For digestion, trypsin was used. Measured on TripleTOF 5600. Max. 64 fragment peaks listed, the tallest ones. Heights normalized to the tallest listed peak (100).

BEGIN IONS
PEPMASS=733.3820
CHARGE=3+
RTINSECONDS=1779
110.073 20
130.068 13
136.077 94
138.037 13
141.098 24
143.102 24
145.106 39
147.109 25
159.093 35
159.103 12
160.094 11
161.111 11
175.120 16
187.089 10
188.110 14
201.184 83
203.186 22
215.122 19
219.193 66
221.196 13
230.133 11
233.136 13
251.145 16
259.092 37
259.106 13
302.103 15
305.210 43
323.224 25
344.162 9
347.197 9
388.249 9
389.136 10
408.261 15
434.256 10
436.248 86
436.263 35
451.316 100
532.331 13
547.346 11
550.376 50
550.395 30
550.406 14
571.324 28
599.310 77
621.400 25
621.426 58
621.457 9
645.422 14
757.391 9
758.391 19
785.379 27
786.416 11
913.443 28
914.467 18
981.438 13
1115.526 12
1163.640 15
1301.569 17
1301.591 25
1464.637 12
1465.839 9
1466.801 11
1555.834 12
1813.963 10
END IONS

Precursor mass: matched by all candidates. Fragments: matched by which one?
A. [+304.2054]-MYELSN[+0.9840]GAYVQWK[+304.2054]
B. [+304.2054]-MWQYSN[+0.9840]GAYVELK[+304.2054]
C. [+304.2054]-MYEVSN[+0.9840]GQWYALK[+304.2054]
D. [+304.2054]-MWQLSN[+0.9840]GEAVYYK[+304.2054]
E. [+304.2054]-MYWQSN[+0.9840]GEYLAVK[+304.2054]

Answer: E ([+304.2054]-MYWQSN[+0.9840]GEYLAVK[+304.2054]). The matched b and y ions number 3 for A, 4 for B, 4 for C, 2 for D and 9 for E.

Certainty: 0.98
Marked peaks:
m/z 451.32: y1
m/z 550.40: y2
m/z 621.43: y3
m/z 436.25: b1
m/z 599.31: b2
m/z 913.44: b4
m/z 1115.53: b6
m/z 1301.57: b8
m/z 1464.64: b9
m/z 408.26: a1
m/z 571.32: a2
m/z 757.39: a3
m/z 136.08: Imm-Y
m/z 159.09: Imm-W
m/z 305.21: tag ion
m/z 160.09: Imm-W M+1